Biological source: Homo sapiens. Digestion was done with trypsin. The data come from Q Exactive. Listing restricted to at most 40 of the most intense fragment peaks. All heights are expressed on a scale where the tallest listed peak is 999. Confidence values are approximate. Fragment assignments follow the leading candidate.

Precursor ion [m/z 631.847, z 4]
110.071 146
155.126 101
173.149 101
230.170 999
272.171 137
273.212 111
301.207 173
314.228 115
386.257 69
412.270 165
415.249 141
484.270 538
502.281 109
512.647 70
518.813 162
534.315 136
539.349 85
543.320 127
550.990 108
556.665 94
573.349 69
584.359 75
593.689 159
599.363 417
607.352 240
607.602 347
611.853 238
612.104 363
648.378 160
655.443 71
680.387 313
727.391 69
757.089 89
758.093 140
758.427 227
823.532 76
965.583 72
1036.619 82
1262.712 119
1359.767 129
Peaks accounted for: [(110.071, "Imm-H"), (230.170, "intact tag"), (272.171, "y2"), (273.212, "a1"), (301.207, "b1"), (415.249, "b2"), (484.270, "b3-H3PO4"), (518.813, "y8++"), (534.315, "b6-H3PO4++"), (584.359, "int. PEK[TMT6plex]"), (607.352, "precursor-H3PO4++++"), (607.602, "precursor-H3PO4++++ 13C"), (648.378, "y14+++"), (680.387, "y11++"), (965.583, "y7"), (1036.619, "y8"), (1262.712, "y10"), (1359.767, "y11")]
Match: [TMT6plex]-ANS[Phospho]PEK[TMT6plex]PPEAGAAHK[TMT6plex]PR
ID confidence: very strong
Formula: C99[13C]12H182N28[15N]3O33P | Share of listed intensity explained: 57% | Backbone bonds with an ion: 8 of 16 | From protein: Leucine-rich repeat and WD repeat-containing protein 1 (LRWD1, Q9UFC0) | Organism: Homo sapiens | Neutral mass: 2523.359 Da | Residues whose order the peaks leave open: P4-K6, P8-E9, G11-K15, P16-R17